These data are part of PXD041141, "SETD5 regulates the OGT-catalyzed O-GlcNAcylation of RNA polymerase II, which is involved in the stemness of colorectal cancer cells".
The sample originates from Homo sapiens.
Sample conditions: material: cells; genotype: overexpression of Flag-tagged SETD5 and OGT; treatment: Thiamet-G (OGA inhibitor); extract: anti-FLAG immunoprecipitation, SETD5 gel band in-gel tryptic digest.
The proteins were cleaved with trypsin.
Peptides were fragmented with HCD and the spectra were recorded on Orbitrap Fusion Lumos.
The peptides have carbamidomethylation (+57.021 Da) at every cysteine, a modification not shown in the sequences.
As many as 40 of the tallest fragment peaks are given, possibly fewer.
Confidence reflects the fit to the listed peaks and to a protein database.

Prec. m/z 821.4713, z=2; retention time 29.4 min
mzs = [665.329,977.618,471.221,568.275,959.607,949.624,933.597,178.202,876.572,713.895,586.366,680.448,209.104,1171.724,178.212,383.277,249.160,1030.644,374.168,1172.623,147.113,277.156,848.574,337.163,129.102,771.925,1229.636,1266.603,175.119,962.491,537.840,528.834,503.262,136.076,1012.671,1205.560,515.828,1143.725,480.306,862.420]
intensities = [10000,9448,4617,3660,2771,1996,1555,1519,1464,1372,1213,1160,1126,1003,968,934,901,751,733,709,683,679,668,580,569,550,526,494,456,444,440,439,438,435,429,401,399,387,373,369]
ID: LLRPLSPVTPPPPNSG 90%
Modified residues: none
Elemental formula: C75H124N20O21
Monoisotopic mass: 1640.9250 Da
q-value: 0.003
From protein: Histone-lysine N-methyltransferase SETD5 (SETD5, Q9C0A6)
Protein positions: 847-862
Protein's organism: Homo sapiens
Cleavage: one end was not made by the enzyme
Stretches of unproven order: L1-R3, P4-S6, P7-V8, P13-G16
Annotated peaks: 374.168 [y4] | 383.277 [b3] | 471.221 [y5] | 480.306 [b9-H2O++] | 503.262 [PPPPN internal] | 528.834 [b10-H2O++] | 537.840 [b10++] | 568.275 [y6] | 586.366 [b11++] | 665.329 [y7] | 680.448 [b6] | 848.574 [a8] | 876.572 [b8] | 949.624 [a9] | 959.607 [b9-H2O] | 962.491 [y10] | 977.618 [b9] | 1143.725 [a11] | 1171.724 [b11]